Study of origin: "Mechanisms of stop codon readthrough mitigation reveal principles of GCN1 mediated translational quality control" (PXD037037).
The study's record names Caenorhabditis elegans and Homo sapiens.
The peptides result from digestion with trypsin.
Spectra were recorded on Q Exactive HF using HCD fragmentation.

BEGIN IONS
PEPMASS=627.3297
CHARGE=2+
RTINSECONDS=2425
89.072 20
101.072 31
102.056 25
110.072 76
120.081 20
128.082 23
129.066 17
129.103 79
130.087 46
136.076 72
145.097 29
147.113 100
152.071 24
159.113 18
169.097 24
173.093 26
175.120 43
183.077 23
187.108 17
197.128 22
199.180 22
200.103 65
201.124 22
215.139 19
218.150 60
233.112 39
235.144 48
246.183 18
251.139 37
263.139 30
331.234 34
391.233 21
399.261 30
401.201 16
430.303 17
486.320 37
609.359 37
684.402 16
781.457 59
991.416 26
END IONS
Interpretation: TAGNEPPVGAGVGK
Conf.: 90%
Other possibilities: n/a
Mods: none; Explained intensity: 30%; Bonds covered: 4 of 13; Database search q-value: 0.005; Source protein: Anillin-like protein 1 (ani-1, Q9XTT4); Stretches of unproven order: T1-A2, G3-E5, P7-G13
Fragment matches: 102.056 [immonium E], 129.103 [y1-H2O], 130.087 [y1-NH3], 145.097 [a2], 147.113 [y1], 173.093 [b2], 187.108 [y2-NH3], 391.233 [y9 2+], 684.402 [y8], 781.457 [y9]